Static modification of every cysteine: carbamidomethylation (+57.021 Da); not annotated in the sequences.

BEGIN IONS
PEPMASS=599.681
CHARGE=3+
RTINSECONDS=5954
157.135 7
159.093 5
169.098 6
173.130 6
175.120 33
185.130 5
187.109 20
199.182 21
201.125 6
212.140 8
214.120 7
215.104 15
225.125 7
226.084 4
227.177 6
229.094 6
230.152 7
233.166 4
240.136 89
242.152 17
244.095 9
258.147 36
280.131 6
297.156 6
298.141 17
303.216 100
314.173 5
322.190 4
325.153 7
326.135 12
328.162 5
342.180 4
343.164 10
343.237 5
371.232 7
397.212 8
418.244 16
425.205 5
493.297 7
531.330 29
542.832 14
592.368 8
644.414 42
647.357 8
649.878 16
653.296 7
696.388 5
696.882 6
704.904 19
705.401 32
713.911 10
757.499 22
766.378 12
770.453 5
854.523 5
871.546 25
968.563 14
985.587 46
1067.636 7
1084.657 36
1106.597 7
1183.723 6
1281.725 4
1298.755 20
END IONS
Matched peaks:
- 175.120: y1+ +R
- 303.216: y2+ +K
- 418.244: y3+ +D
- 531.330: y4+ +I
- 644.414: y5+ +I
- 757.499: y6+ +L
- 871.546: y7+ +N
- 985.587: y8+ +N
- 493.297: y8++
- 1084.657: y9+ +V
- 542.832: y9++
- 1183.723: y10+ +V
- 592.368: y10++
- 1298.755: y11+ +N(deam)
- 649.878: y11++
- 713.911: y12++ +Q
- 770.453: y13++ +I
- 258.147: b3+ +GSI
- 371.232: b4+ +I
- 854.523: y7-NH3+
- 968.563: y8-NH3+
- 1067.636: y9-NH3+
- 1281.725: y11-NH3+
- 704.904: y12-H2O++
- 705.401: y12-NH3++
- 240.136: b3-H2O+
- 230.152: a3+
- 343.237: a4+
- 173.130: internal SI-CO
- 187.109: internal N(deam)V-CO
- 199.182: internal II-CO
- 201.125: internal SI
- 214.120: internal VN
- 215.104: internal N(deam)V
- 227.177: internal II
- 229.094: internal NN
- 242.152: internal IQ
- 244.095: internal QN(deam)
- 314.173: internal N(deam)VV
- 328.162: internal VNN
- 342.180: internal NNL
- 343.164: internal QN(deam)V
Peptide candidates:
1. GSIIQN(deam)VVNNLIIDKR	0.99
PTMs: deamidation on N6; Chemical formula: C78H137N23O25; Monoisotopic mass: 1796.0156 Da; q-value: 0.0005; Neutral mass: 1796.021 Da; Order taken from the database: G1-I3

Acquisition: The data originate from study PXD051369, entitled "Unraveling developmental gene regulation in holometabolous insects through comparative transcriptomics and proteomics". The sample material stems from Bombyx mori. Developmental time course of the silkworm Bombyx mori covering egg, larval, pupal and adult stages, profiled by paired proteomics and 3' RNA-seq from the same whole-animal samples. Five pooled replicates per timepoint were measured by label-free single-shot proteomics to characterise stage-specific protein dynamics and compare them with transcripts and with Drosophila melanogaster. Recorded for this sample: material: whole animal; time: egg, freshly laid (white); stage: egg. Cleaved with trypsin. Spectra from Orbitrap Exploris 480, fragmentation method HCD.